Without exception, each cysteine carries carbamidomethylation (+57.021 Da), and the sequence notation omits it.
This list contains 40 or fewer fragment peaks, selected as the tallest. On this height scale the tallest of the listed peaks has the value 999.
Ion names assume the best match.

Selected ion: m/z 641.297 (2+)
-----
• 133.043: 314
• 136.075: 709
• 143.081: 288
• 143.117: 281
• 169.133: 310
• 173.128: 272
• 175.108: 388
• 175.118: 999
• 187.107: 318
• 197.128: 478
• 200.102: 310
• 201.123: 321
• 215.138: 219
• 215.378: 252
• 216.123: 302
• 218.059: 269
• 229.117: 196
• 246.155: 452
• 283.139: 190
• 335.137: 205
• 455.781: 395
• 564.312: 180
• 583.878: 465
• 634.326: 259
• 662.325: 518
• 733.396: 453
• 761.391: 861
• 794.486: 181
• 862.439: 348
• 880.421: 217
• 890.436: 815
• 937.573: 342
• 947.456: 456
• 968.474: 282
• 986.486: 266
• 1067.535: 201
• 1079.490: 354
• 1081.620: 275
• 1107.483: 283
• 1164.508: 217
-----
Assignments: 175.108 y2 +GV | 335.137 y3 +C | 662.325 b5 | 761.391 b6 +V | 890.436 b7 +Q(+0.98) | 947.456 b8 +G | 1107.483 b9 +C | 1164.508 b10 +G | 187.107 a2 | 634.326 a5 | 733.396 a6 | 862.439 a7 | 1079.490 a9 | 133.043 imm(C(cam)) | 136.075 imm(Y)
Possible peptides:
1) DVRQYVQ(+0.98)GCGV, probability 99%
Chemical formula: C53H84N16O19S; Cleavages seen: 6 of 10; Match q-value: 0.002; Source protein: Lysozyme C (LYZ, P61626); Observed mass: 1280.579 Da; Residues whose order the peaks leave open: D1-Y5

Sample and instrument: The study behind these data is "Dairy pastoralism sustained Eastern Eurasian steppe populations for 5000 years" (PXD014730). In terms of species, the sample is from Homo sapiens. The sample: material: dental calculus; extract: demineralized, SP3 protein extraction. Digestion enzyme: trypsin. The mass spectrometer was Q Exactive.